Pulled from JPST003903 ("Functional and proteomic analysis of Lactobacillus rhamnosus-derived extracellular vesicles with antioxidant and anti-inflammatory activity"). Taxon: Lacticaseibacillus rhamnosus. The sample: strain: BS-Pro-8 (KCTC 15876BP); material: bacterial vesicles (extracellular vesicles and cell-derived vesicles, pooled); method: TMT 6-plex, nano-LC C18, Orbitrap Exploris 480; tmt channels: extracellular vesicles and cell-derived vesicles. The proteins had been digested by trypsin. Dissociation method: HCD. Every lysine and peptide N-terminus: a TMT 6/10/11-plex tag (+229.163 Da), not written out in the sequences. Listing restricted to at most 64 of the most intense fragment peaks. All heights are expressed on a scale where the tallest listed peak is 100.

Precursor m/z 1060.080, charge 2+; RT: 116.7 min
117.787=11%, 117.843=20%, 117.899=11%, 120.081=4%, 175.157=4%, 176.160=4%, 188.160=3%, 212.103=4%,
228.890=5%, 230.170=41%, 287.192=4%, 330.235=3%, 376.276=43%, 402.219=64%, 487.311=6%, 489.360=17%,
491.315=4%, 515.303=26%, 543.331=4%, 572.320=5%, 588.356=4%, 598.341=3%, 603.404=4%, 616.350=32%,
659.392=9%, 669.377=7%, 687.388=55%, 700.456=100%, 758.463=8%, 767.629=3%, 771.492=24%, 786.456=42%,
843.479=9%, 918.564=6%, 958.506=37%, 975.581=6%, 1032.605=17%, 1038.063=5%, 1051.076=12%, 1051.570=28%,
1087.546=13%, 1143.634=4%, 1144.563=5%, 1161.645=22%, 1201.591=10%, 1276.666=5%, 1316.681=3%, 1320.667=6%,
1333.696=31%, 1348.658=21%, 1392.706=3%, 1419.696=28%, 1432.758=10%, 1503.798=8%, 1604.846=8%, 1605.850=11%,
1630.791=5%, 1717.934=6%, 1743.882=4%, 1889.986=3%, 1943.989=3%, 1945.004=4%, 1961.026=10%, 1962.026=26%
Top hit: GDITAVGDEGGFAPNLK 99%
PTMs: only the fixed ones
Elemental formula: C88[13C]8H153N21[15N]2O30
Theoretical neutral mass: 2118.1363 Da
Intensity explained: 86%
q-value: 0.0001
Protein match: Enolase (eno, A0A171JAF8)
Protein positions: 197-213
Species: Lacticaseibacillus rhamnosus
Precursor neutral mass: 2118.145 Da
Order not fixed by the main ion series: none
Marked peaks: {"120.081": "imm F", "212.103": "internal PN", "230.170": "whole tag", "287.192": "b1", "376.276": "y1", "402.219": "b2", "487.311": "a3", "489.360": "y2", "515.303": "b3", "572.320": "y9-H2O++", "588.356": "a4", "598.341": "b4-H2O", "603.404": "y3", "616.350": "b4", "659.392": "a5", "669.377": "b5-H2O", "687.388": "b5", "700.456": "y4", "758.463": "a6", "771.492": "y5", "786.456": "b6", "843.479": "b7", "918.564": "y6", "958.506": "b8", "975.581": "y7", "1032.605": "y8", "1051.076": "prec-H2O++", "1051.570": "prec-NH3++", "1087.546": "b9", "1143.634": "y9-H2O", "1144.563": "b10", "1161.645": "y9", "1201.591": "b11", "1276.666": "y10", "1320.667": "a12", "1333.696": "y11", "1348.658": "b12", "1419.696": "b13", "1432.758": "y12", "1503.798": "y13", "1604.846": "y14", "1605.850": "y14 13C", "1630.791": "b15", "1717.934": "y15", "1743.882": "b16"}